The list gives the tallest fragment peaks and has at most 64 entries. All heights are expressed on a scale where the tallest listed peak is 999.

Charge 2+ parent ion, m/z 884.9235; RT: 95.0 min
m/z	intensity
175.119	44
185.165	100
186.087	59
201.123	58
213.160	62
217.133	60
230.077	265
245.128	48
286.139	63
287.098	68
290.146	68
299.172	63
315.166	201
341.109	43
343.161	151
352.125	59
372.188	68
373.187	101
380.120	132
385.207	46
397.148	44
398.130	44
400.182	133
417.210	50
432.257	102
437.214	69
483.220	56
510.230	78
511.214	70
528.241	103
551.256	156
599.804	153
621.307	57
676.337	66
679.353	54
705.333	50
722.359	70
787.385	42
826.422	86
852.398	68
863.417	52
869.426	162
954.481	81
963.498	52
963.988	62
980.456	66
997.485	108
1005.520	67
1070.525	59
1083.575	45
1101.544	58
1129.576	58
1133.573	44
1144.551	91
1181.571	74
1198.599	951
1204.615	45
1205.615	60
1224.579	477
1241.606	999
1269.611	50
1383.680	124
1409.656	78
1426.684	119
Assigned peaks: 290.146 y2 | 437.214 y3 | 551.256 y4 | 722.359 y5 | 869.426 y6 | 997.485 y7 | 1144.551 y8 | 1241.606 y9 | 621.307 y9^2 | 1426.684 y11 | 230.077 b3 | 343.161 b4 | 400.182 b5 | 528.241 b6 | 705.333 y5-NH3 | 852.398 y6-NH3 | 980.456 y7-NH3 | 1224.579 y9-NH3 | 676.337 y10-H2O^2 | 1409.656 y11-NH3 | 510.230 b6-H2O | 511.214 b6-NH3 | 315.166 a4 | 372.188 a5 | 186.087 internal GQ | 217.133 internal PF-CO | 245.128 internal PF | 286.139 internal GDL | 299.172 internal LGQ | 373.187 internal QPF
Candidate: GGDLGQPFQFK(carb)NFRD - 90%
PTMs: carbamylation on K11; Formula: C79H113N23O24; Theoretical neutral mass: 1767.8329 Da; Error: -0.2 ppm; Bonds covered: 11 of 14; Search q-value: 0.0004; Observed mass: 1767.832 Da

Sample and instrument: The proteins were cleaved with trypsin. The peptide ions were fragmented by HCD; the mass spectrometer was Q Exactive HF.